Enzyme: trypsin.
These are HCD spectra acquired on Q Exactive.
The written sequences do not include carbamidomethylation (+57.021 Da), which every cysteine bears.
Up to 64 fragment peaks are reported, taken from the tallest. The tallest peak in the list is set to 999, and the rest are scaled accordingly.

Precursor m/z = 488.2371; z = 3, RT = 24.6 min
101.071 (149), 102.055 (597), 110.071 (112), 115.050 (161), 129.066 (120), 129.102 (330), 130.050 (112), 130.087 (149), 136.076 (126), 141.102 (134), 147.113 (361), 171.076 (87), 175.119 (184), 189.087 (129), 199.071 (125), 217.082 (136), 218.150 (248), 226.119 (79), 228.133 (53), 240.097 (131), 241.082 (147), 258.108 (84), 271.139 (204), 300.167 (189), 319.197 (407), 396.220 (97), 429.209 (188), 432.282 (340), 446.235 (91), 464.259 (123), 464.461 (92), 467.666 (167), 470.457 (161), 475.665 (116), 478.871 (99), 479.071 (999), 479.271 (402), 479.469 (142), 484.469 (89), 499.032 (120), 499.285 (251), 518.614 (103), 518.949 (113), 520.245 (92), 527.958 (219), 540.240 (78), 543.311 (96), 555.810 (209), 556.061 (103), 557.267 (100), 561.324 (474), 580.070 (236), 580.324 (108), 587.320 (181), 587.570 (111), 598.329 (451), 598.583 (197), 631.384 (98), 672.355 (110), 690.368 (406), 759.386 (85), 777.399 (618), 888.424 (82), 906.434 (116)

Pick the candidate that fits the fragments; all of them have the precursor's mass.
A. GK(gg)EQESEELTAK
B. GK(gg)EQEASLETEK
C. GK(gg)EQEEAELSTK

Choice A (GK(gg)EQESEELTAK). Per candidate, the matched b and y ions number 11 for A, 6 for B and 6 for C.

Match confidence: almost certain, 99%
Fragment matches: 777.40 is y_7, 102.06 is immonium E, 561.32 is y_5, 319.20 is y_3, 690.37 is y_6, 147.11 is y_1, 432.28 is y_4, 129.10 is y_1-18, 218.15 is y_2, 300.17 is b_2, 429.21 is b_3, 101.07 is immonium Q, 130.09 is y_1-17, 906.43 is y_8, 672.36 is y_6-18, 557.27 is b_4, 543.31 is y_5-18, 759.39 is y_7-18, 888.42 is y_8-18, 540.24 is b_4-17